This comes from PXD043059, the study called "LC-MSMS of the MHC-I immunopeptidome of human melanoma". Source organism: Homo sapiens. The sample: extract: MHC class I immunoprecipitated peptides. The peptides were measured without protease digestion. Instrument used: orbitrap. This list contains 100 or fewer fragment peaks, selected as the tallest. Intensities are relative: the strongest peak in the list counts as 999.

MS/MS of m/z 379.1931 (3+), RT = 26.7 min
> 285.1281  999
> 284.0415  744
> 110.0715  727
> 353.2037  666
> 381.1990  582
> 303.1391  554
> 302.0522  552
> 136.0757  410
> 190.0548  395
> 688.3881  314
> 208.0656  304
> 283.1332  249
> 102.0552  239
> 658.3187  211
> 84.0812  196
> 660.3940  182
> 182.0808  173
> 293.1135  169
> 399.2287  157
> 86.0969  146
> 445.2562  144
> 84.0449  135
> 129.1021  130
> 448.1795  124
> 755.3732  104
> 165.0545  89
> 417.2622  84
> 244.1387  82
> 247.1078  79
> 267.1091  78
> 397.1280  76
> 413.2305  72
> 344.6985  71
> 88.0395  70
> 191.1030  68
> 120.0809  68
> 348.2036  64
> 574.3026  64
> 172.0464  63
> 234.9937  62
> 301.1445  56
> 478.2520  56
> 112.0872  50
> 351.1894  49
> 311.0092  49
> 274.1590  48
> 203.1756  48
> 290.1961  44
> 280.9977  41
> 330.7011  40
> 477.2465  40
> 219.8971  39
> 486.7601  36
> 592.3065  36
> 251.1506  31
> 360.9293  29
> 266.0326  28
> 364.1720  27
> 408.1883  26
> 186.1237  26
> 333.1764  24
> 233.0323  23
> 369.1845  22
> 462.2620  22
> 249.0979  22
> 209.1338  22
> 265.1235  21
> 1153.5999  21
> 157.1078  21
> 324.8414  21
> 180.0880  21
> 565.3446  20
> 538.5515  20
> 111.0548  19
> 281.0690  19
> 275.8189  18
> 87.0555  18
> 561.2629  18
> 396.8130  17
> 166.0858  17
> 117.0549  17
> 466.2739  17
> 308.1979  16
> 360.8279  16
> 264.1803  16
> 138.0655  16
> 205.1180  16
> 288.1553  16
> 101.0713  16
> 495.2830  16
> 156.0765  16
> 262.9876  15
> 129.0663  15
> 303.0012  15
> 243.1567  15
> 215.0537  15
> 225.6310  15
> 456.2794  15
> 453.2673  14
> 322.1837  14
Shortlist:
1) RSHPPLHEY (99%)
Calculated monoisotopic mass: 1134.5570 Da
Organism: Homo sapiens
Neutral mass: 1134.557 Da
Peak annotations:
  182.08 y1 +Y
  448.18 y3 +HE
  561.26 y4 +L
  658.32 y5 +P
  755.37 y6 +P
  244.14 b2 +RS
  381.20 b3 +H
  191.10 b3 2+
  478.25 b4 +P
  288.16 b5 2+ +P
  688.39 b6 +L
  344.70 b6 2+
  413.23 b7 2+ +H
  293.11 y2-H2O
  369.18 y6-H2O 2+
  364.17 b3-NH3
  353.20 a3
  660.39 a6
  308.20 internal-PPL
  348.20 internal-PLH
  445.26 internal-HPPL
  477.25 internal-PLHE
  84.04 imm. E-H2O
  86.10 imm. L/I
  102.06 imm. E
  110.07 imm. H
  112.09 imm. R-NH3
  136.08 imm. Y